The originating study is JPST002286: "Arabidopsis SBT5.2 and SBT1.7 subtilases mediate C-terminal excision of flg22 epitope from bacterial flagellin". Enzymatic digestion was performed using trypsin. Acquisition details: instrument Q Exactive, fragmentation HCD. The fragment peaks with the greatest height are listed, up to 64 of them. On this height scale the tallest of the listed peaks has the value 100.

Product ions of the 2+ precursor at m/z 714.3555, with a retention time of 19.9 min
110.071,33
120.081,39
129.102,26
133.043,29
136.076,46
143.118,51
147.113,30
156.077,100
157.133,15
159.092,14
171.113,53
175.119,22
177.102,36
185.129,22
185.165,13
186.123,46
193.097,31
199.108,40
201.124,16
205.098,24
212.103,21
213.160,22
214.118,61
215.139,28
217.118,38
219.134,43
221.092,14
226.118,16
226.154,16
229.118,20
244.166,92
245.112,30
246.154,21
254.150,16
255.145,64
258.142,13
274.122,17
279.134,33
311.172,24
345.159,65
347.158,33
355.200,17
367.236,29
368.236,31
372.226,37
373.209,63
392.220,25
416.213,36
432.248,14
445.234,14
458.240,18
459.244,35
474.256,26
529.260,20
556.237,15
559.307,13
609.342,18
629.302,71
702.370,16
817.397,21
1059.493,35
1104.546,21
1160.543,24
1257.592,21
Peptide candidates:
  AVPTNQDLDTEPK: 99%
PTMs: none | Calculated monoisotopic mass: 1426.6940 Da | Precursor error: +1.7 ppm | Neutral mass: 1426.696 Da
Peak assignments: 129.10: y1-H2O | 143.12: a2 | 147.11: y1 | 171.11: b2 | 226.15: y2-H2O | 244.17: y2 | 355.20: y3-H2O | 373.21: y3 | 474.26: y4 | 556.24: int PTNQD | 629.30: y11++ | 702.37: y6 | 817.40: y7 | 1059.49: y9 | 1160.54: y10 | 1257.59: y11